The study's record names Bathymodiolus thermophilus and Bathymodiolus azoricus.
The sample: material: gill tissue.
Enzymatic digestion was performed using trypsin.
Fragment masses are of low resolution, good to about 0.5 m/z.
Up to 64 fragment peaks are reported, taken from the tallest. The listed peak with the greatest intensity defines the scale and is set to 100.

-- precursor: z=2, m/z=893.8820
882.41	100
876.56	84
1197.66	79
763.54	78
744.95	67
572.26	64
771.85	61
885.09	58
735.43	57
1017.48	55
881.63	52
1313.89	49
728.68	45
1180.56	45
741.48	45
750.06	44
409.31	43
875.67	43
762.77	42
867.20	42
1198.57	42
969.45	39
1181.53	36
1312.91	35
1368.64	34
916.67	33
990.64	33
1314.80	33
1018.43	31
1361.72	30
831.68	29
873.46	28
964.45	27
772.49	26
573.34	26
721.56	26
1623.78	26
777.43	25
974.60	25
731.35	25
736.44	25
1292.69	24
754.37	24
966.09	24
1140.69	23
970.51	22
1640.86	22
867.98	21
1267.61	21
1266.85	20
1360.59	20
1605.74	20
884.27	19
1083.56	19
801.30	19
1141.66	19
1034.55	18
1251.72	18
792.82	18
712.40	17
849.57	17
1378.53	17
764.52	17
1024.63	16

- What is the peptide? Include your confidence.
  DESSGNGGNSFYYYVK
Chance of being right: 99%

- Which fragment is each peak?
  y3 (409.31); y4 (572.26); y4 13C (573.34); y13²⁺ (728.68); y5 (735.43); y5 13C (736.44); y14²⁺ (771.85); b9-NH3 (801.30); y6 (882.41); p-H2O²⁺ (885.09); y7 (969.45); y7 13C (970.51); y8 (1083.56); y9 (1140.69); y9 13C (1141.66); y10 (1197.66); y10 13C (1198.57); b13-H2O (1360.59); y12 (1368.64); b13 (1378.53)

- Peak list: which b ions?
  b13.

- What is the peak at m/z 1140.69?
  m/z 1140.69 is y9: the last 9 residues (GNSFYYYVK), charge 1+.